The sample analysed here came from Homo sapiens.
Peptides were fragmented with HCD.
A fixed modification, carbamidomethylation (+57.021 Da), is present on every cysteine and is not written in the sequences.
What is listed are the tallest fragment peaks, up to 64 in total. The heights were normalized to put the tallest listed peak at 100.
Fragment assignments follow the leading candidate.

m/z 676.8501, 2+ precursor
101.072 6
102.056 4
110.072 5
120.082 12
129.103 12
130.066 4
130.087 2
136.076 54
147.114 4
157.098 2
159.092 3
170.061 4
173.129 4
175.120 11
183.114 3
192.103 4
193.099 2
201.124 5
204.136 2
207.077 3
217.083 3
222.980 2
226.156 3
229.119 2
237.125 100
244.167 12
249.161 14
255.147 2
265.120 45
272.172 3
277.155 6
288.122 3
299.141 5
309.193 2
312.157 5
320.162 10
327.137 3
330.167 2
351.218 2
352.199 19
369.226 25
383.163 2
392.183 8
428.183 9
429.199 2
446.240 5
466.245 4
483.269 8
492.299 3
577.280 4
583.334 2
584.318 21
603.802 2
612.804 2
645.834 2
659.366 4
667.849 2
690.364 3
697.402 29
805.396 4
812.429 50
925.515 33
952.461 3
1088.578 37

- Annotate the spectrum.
  175.120 y(1); 272.172 y(2); 369.226 y(3); 483.269 y(4); 584.318 y(5); 697.402 y(6); 812.429 y(7); 925.515 y(8); 1088.578 y(9); 265.120 b(2); 428.183 b(3); 255.147 y(2)-NH3; 351.218 y(3)-H2O; 352.199 y(3)-NH3; 466.245 y(4)-NH3; 237.125 a(2); 667.849 p-H2O++; 201.124 int LD-CO; 229.119 int LD; 249.161 int YL-CO; 277.155 int YL; 299.141 int YY-CO; 312.157 int DIT-H2O; 327.137 int YY; 330.167 int DIT; 392.183 int YLD; 136.076 imm(Y)

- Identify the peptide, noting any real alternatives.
  TYYLDITNPPR (prob. 90%)

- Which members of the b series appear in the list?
  b2 and b3.